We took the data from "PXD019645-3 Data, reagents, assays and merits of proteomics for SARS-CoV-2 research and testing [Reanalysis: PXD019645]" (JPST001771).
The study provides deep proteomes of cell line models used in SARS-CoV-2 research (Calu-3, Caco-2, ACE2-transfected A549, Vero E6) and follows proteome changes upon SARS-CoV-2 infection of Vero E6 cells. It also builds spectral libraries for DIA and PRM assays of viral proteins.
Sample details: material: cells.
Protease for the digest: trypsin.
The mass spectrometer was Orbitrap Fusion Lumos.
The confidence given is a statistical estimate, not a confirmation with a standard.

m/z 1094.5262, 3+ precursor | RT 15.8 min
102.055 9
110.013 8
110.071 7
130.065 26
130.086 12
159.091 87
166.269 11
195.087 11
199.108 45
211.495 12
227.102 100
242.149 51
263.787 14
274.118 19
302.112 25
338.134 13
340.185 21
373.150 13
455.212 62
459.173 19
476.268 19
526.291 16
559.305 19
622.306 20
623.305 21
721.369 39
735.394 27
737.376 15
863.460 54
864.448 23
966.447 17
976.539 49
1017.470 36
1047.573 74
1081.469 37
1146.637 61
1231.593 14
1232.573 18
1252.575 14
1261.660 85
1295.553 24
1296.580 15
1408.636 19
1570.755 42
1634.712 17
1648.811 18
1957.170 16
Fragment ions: 102.055 = imm. E | 110.071 = imm. H | 130.086 = y1-NH3 | 159.091 = imm. W | 195.087 = internal GH | 199.108 = internal EP-CO | 227.102 = internal EP | 242.149 = b2 | 274.118 = internal DW-CO | 302.112 = internal DW | 340.185 = internal PEI | 373.150 = internal DWA | 455.212 = internal PEID | 459.173 = internal DVDE | 476.268 = y4 | 559.305 = y5-CH4SO | 623.305 = y5 | 735.394 = b6 | 863.460 = b7 | 966.447 = y8 | 976.539 = b8 | 1017.470 = y9-CH4SO | 1047.573 = b9 | 1081.469 = y9 | 1146.637 = b10 | 1261.660 = b11 | 1295.553 = y11 | 1408.636 = y12
Best match: IQLWGHQIAVDWAEPEIDVDEDVM(ox)ETVK
How sure: 90%
Alternative assignments: n/a
Modifications: oxidation on M24 | Monoisotopic mass: 3280.5598 Da | Precursor error: -0.9 ppm | Bond coverage: 13 of 27 | Stretches of unproven order: I1-Q2, L3-H6, W12-E16, D18-V19, E21-V23, E25-K28